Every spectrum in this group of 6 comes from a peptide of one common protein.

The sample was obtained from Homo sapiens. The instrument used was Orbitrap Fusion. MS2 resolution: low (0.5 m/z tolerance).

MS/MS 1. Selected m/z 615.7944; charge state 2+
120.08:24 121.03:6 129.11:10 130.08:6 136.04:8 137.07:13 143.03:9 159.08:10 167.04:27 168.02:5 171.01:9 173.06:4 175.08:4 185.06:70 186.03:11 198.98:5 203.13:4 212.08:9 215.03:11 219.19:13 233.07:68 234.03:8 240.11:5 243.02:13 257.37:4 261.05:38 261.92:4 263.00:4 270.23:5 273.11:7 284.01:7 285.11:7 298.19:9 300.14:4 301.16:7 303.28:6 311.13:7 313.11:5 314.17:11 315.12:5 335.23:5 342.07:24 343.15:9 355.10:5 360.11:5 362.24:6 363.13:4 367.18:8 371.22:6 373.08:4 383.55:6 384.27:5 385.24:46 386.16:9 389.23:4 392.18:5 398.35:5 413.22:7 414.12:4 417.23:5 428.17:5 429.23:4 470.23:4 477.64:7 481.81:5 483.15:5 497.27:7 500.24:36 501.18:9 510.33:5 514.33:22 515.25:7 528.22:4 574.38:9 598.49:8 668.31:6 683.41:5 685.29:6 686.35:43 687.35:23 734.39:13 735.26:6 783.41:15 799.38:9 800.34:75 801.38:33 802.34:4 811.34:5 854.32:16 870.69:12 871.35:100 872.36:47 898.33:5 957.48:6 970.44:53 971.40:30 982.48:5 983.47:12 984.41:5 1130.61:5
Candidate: EMVANWDSLR(+10.01)
Estimated confidence: confident
Alternative assignments: nothing close
Matched peaks:
871.35  y7
800.34  y6
185.06  y1
233.07  a2
970.44  y8
872.36  y7 isotope
385.24  y3
686.35  y5
261.05  b2
500.24  y4
801.38  y6 isotope
971.40  y8 isotope
167.04  y1-H2O
342.07  b3-H2O
687.35  y5 isotope
854.32  y7-NH3
783.41  y6-NH3
243.02  b2-H2O
159.08  Imm-W
298.19  y2
386.16  y3 isotope
501.18  y4 isotope
367.18  y3-H2O
413.22  b4-H2O
668.31  y5-H2O
483.15  y4-NH3
360.11  b3
528.22  b5-NH3

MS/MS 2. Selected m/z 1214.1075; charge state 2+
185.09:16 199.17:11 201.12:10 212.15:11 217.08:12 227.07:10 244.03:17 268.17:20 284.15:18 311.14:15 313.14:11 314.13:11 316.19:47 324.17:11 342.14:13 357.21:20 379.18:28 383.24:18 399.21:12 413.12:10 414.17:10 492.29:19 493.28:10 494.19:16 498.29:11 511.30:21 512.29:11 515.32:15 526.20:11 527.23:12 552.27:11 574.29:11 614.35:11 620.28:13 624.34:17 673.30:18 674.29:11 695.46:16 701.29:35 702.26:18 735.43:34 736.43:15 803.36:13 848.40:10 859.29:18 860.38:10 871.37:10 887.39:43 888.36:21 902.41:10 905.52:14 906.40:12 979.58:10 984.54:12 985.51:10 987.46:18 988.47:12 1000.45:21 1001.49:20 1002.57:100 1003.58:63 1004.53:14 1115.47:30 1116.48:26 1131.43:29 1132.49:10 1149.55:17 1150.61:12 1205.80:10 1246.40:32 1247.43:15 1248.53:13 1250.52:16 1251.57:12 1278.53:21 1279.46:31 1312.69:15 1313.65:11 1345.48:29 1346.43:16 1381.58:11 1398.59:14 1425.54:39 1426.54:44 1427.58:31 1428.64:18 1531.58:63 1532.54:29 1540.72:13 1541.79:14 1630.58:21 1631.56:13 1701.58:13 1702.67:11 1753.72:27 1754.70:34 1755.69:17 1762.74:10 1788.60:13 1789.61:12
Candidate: FSEAEHWLDYFPPLAIQDLK(+8.01)
Estimated confidence: confident
Alternative assignments: nothing close
Matched peaks:
1002.57  y9
1003.58  y9 isotope
887.39  b7
1425.54  b11
701.29  b6
1115.47  b9
1116.48  b9 isotope
1278.53  b10
1000.45  b8
888.36  b7 isotope
511.30  y4
268.17  y2
673.30  a6
702.26  b6 isotope
859.29  a7
383.24  y3
624.34  y5
1149.55  y10
1250.52  a10
695.46  y6
1312.69  y11
905.52  y8
1541.79  y13 isotope
1540.72  y13
984.54  y9-H2O
1150.61  y10 isotope
217.08  b2-H2O
1313.65  y11 isotope

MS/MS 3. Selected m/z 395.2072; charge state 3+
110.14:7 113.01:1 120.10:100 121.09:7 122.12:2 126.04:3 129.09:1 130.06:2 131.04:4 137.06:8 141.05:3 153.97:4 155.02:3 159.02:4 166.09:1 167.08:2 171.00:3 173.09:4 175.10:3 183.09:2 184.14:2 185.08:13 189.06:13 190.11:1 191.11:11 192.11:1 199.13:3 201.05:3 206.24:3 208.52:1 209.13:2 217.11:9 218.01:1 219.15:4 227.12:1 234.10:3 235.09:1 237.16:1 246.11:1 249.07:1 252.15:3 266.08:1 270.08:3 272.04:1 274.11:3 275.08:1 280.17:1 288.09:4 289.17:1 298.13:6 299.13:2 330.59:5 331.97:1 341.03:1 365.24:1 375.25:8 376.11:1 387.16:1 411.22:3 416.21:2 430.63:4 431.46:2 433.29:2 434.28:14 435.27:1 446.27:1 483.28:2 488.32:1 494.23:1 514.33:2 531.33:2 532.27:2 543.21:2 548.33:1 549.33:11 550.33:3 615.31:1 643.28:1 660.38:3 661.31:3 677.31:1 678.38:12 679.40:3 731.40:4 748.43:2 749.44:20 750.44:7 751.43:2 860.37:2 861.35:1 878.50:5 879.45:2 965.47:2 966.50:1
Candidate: FASEAEDK(+8.01)IR(+10.01)
Estimated confidence: confident
Alternative assignments: nothing close
Matched peaks:
120.10  Imm-F
749.44  y6
434.28  y3
185.08  y1
678.38  y5
191.11  a2
549.33  y4
375.25  y6^2
750.44  y6 isotope
298.13  y2
878.50  y7
288.09  b3-H2O
219.15  b2
731.40  y6-H2O
201.05  b2-H2O
679.40  y5 isotope
661.31  y5-NH3
550.33  y4 isotope
660.38  y5-H2O
483.28  y8^2
532.27  y4-NH3
167.08  y1-H2O
531.33  y4-H2O
965.47  y8
879.45  y7 isotope
966.50  y8 isotope

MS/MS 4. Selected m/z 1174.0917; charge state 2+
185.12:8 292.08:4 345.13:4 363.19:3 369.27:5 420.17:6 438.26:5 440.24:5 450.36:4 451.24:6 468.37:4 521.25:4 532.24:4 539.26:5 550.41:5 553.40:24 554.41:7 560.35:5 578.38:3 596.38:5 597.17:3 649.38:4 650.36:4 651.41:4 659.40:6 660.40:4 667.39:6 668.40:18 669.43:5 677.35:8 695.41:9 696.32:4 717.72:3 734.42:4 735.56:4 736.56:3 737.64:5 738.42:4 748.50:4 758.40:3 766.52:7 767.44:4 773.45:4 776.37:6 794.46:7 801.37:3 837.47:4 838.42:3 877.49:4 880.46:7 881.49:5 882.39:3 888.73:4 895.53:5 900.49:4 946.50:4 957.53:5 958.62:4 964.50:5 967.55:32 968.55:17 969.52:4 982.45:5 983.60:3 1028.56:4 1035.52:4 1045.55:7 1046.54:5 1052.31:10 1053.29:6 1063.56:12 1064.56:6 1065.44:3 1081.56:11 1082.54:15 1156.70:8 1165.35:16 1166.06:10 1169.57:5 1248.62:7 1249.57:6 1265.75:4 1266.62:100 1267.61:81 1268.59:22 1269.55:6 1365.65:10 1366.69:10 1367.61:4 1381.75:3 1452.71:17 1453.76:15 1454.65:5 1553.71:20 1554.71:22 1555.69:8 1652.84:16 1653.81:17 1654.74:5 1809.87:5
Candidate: EDK(+8.01)GTGVVTSVPSDSPDDIAALR(+10.01)
Estimated confidence: confident
Alternative assignments: nothing close
Matched peaks:
1266.62  y12
1267.61  y12 isotope
967.55  y9
553.40  y5
1554.71  y15 isotope
1553.71  y15
668.40  y6
968.55  y9 isotope
1452.71  y14
1653.81  y16 isotope
1652.84  y16
1165.35  prec-H2O^2
1453.76  y14 isotope
1082.54  y10
1063.56  b11-H2O
1081.56  b11
1365.65  y13
1166.06  prec-NH3^2
1366.69  y13 isotope
1052.31  y21^2
695.41  b7
185.12  y1
677.35  b7-H2O
880.46  y8
794.46  b8
554.41  y5 isotope
667.39  a7
776.37  b8-H2O
420.17  b4-H2O
982.45  b10
669.43  y6 isotope
539.26  b5
438.26  b4
1169.57  y11
964.50  b10-H2O
596.38  b6
895.53  b9
369.27  y3
440.24  y4
877.49  b9-H2O
521.25  b5-H2O
696.32  b7 isotope
1265.75  b13
363.19  b3-H2O
983.60  b10 isotope
578.38  b6-H2O

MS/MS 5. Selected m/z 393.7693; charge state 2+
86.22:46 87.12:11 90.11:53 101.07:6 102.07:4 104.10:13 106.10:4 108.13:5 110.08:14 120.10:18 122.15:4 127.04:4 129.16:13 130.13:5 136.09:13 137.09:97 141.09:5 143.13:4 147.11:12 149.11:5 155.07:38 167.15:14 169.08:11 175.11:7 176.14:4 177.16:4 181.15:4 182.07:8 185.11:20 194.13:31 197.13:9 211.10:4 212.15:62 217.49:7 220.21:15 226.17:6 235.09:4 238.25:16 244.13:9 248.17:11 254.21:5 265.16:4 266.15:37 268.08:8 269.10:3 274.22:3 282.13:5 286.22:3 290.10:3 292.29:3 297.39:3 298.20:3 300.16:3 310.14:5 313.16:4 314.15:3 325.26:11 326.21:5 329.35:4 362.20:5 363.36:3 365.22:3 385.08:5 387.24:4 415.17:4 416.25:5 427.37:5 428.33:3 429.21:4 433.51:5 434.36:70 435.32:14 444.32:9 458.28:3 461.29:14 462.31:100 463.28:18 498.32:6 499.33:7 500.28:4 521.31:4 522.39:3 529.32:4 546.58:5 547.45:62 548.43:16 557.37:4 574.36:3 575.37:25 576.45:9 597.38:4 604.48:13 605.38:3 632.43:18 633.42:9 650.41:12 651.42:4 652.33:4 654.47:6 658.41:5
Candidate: R(+10.01)VPVLGK(+8.01)
Estimated confidence: confident
Alternative assignments: nothing close
Matched peaks:
462.31  b4
137.09  y1-H2O
212.15  y2
86.22  Imm-L/I
155.07  y1
266.15  b2
194.13  y2-H2O
575.37  b5
632.43  b6
463.28  b4 isotope
238.25  a2
325.26  y3
248.17  b2-H2O
576.45  b5 isotope
444.32  b4-H2O
633.42  b6 isotope
521.31  y5
557.37  b5-H2O

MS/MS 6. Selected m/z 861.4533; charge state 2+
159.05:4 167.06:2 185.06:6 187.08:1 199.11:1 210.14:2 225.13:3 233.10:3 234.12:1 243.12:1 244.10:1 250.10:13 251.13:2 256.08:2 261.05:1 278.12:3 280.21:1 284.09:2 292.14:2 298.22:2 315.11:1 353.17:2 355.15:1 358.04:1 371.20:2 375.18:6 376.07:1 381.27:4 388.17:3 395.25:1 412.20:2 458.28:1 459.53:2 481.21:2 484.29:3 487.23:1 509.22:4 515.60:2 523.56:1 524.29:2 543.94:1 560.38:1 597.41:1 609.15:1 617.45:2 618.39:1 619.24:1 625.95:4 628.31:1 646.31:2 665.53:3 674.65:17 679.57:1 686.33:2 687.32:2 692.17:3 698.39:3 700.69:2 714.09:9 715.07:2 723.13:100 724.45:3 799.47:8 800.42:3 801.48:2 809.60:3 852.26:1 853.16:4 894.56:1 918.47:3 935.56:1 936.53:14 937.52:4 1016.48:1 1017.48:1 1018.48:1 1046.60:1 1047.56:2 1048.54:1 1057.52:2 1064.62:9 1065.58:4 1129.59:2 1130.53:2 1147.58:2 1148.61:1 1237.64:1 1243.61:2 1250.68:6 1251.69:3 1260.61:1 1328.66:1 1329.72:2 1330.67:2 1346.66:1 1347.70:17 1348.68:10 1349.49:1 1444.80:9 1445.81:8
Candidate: NYPPWQHTTLSVLR(+10.01)
Estimated confidence: confident
Alternative assignments: nothing close
Matched peaks:
723.13  y12^2
674.65  y11^2
1347.70  y11
936.53  y8
250.10  a2
1348.68  y11 isotope
1444.80  y12
1064.62  y9
714.09  y12-H2O^2
1445.81  y12 isotope
799.47  y7
375.18  b3
185.06  y1
1250.68  y10
159.05  Imm-W
937.52  y8 isotope
625.95  y10^2
1065.58  y9 isotope
698.39  y6
278.12  b2
1251.69  y10 isotope
665.53  y11-H2O^2
800.42  y7 isotope
484.29  y4
918.47  y8-H2O
376.07  b3 isotope

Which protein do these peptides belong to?
Leucine--tRNA ligase, cytoplasmic (LARS1, Q9P2J5).

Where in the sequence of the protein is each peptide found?
FSEAEHWLDYFPPLAIQDLK (174-193), EDKGTGVVTSVPSDSPDDIAALR (382-404), EMVANWDSLR (776-785), NYPPWQHTTLSVLR (943-956), FASEAEDKIR (1040-1049), RVPVLGK (1127-1133).

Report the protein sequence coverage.
The sequence coverage is 84 of 1176 residues, equal to 7%.